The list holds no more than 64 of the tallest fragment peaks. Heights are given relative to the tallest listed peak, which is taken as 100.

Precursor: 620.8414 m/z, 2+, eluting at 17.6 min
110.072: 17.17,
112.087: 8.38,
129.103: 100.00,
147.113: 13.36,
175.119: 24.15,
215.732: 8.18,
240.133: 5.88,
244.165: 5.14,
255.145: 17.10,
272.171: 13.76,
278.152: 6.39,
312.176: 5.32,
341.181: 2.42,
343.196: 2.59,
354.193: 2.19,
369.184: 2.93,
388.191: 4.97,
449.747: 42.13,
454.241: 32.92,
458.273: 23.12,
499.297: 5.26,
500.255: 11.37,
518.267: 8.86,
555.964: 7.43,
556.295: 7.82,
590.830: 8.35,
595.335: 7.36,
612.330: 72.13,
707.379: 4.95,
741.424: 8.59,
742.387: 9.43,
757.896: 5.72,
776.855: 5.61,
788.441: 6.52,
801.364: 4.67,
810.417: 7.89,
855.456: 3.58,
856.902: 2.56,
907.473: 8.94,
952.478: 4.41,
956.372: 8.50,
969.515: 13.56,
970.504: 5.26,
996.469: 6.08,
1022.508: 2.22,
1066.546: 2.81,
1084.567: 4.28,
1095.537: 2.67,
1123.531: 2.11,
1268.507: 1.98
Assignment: KVDRIENNPR (almost certain)
Mods: none; Theoretical neutral mass: 1239.6684 Da; Explained intensity: 43%; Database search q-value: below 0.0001; From protein: Nuclear receptor corepressor 1 (Ncor1, Q60974); Location: 321-330; Organism: Mus musculus; Measured neutral mass: 1239.668 Da
Assignments:
175.119  y1
272.171  y2
500.255  y4
742.387  y6
449.747  y7^2
343.196  b3
499.297  b4
741.424  b6
855.456  b7
969.515  b8
1066.546  b9
255.145  y2-NH3
369.184  y3-NH3
996.469  y8-NH3
1095.537  y9-NH3
952.478  b8-NH3
612.330  parent-NH3^2
112.087  immonium R-NH3

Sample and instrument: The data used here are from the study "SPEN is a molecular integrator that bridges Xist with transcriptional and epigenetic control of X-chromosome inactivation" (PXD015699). Sampled organism(s): Mus musculus. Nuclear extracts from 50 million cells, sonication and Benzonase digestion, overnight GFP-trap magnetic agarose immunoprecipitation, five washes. Sample conditions: material: nuclear extract; extract: GFP-trap immunoprecipitate. Cleaved with trypsin. Data were collected with HCD fragmentation on Q Exactive HF-X.